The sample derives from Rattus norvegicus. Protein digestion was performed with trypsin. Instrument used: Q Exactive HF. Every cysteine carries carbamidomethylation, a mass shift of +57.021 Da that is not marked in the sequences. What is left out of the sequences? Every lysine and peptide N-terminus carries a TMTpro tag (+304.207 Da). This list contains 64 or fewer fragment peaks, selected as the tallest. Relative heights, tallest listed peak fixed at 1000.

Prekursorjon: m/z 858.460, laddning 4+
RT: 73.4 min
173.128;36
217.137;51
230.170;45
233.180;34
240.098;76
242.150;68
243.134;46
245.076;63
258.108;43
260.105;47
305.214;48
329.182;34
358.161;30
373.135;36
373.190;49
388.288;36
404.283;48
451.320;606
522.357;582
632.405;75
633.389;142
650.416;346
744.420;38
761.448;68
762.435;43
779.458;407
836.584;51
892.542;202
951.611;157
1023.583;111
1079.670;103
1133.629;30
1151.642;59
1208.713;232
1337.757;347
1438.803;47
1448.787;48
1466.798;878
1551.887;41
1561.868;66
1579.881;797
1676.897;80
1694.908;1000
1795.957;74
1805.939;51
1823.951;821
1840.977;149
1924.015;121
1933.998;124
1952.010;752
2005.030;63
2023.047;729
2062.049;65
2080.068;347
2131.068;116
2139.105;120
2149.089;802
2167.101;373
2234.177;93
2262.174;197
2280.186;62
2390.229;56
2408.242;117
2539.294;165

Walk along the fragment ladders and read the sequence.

Precursor: m/z 858.460; charge: 4+; neutral mass: 3429.811 Da.

Reading the y ions from the C-terminus, with water plus a proton (19.018) as the start:
y1 451.320: +432.302 = K(+304.21)
y2 522.357: +71.037 = A
y3 650.416: +128.059 = Q
y4 779.458: +129.042 = E
y5 892.542: +113.084 = L/I
y6 1023.583: +131.041 = M
y7 1151.642: +128.059 = Q
From the last y ion to the whole peptide (MH+): 2279.18 = a gap, left open

b ladder, starting at 1.007 for a proton, read from the N-terminus:
b1 404.283: +403.276 = V with the terminal +304.21
b2 836.584: +432.301 = K(+304.21)
b3 951.611: +115.027 = D
b4 1079.670: +128.059 = Q
b5 1208.713: +129.043 = E
b6 1337.757: +129.044 = E
b7 1466.798: +129.041 = E
b8 1579.881: +113.083 = L/I
b9 1694.908: +115.027 = D
b10 1823.951: +129.043 = E
b11 1952.010: +128.059 = Q
b12 2023.047: +71.037 = A
b13 2080.068: +57.021 = G
b14 2167.101: +87.033 = S
b15 2280.186: +113.085 = L/I
b16 2408.242: +128.056 = Q
b17 2539.294: +131.052 = M

Match = VKDQEEELDEQAGSIQMLEQAK, mass (calc.) = 3429.812 Da. The steps do not tell L from I, so the letters chosen there are not shown by the ladders.

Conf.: 0.99
Explained peaks: internal-QE-H2O (240.098), internal-IQ (242.150), internal-EL (243.134), internal-DE (245.076), internal-QE (258.108), internal-QM (260.105), tag ion (305.214), internal-SIQ (329.182), internal-ELD (358.161), internal-DQE (373.135), internal-IQM (373.190), b1 (404.283), y1 (451.320), y2 (522.357), y3-H2O (632.405), y3-NH3 (633.389), y3 (650.416), y4-H2O (761.448), y4-NH3 (762.435), y4 (779.458), b2 (836.584), y5 (892.542), b3 (951.611), y6 (1023.583), b4 (1079.670), y7-H2O (1133.629), y7 (1151.642), b5 (1208.713), b6 (1337.757), a7 (1438.803), b7-H2O (1448.787), b7 (1466.798), a8 (1551.887), b8-H2O (1561.868), b8 (1579.881), b9-H2O (1676.897), b9 (1694.908), a10 (1795.957), b10-H2O (1805.939), b10 (1823.951), a11 (1924.015), b11-H2O (1933.998), b11 (1952.010), b12-H2O (2005.030), b12 (2023.047), b13-H2O (2062.049), b13 (2080.068), a14 (2139.105), b14-H2O (2149.089), b14 (2167.101), b15-H2O (2262.174), b15 (2280.186), b16-H2O (2390.229), b16 (2408.242), b17 (2539.294)